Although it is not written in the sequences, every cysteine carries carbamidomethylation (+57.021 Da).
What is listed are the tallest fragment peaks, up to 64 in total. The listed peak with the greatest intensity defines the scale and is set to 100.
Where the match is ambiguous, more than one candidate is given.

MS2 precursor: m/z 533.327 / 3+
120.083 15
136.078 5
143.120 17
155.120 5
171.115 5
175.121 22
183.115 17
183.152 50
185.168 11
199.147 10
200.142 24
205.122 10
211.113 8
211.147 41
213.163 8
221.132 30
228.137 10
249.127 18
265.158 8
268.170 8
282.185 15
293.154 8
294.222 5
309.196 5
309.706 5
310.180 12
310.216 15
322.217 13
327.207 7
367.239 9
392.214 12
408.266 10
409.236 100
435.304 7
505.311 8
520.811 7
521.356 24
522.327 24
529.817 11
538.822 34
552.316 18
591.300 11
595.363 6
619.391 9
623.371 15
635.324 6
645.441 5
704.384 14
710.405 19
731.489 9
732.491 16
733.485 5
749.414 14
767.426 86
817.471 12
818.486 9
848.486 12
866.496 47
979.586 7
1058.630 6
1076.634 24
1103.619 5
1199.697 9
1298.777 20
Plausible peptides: unidentified
Observed mass: 1596.959 Da

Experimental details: Experimental condition: material: bacterial cells; medium: meat simulation medium; time: exponential growth phase. Digestion protease: trypsin. Acquisition: HCD on Q Exactive HF-X.